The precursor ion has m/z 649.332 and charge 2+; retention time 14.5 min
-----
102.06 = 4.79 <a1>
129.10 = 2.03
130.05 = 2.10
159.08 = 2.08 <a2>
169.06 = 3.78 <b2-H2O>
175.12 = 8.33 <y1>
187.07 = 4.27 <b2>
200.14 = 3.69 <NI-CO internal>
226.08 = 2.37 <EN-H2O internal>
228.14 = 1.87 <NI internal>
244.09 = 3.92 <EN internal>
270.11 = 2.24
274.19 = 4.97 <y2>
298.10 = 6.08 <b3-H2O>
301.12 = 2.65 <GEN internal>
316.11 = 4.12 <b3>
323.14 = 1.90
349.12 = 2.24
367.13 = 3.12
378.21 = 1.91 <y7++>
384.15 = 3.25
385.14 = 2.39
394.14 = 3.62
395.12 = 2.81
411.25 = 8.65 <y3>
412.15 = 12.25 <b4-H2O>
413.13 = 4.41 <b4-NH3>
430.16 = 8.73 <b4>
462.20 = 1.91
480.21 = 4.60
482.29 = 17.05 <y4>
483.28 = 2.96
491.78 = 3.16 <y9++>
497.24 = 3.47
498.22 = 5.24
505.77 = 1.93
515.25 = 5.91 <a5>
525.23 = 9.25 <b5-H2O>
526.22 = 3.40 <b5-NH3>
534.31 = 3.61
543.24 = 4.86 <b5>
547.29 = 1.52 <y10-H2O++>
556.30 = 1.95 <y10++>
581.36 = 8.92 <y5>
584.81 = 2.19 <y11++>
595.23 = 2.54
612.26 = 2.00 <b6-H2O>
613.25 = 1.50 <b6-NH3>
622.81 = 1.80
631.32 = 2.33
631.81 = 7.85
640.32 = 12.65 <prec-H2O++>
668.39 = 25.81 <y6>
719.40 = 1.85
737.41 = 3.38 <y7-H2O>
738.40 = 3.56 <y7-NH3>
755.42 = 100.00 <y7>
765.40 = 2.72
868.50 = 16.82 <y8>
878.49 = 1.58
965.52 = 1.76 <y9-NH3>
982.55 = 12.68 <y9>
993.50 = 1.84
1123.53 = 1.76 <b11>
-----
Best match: EGENISSVAHVR
Est. probability: 99%
Formula: C53H88N18O20 | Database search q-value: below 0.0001 | From protein: Outer membrane protein assembly factor BamA (bamA, Q729H8) | Location: 584-595 | Measured neutral mass: 1296.649 Da | Stretches of unproven order: none

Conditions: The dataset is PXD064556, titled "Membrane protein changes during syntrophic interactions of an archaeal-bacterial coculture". The study covers Nitratidesulfovibrio vulgaris str. Hildenborough and Methanococcus maripaludis S2. Conditions of this sample: material: whole cells; medium: CCMA medium, anaerobic, 37 °C; time: stationary phase. The peptides result from digestion with trypsin. The measurements used Orbitrap Exploris 480 as the mass spectrometer and HCD for fragmentation.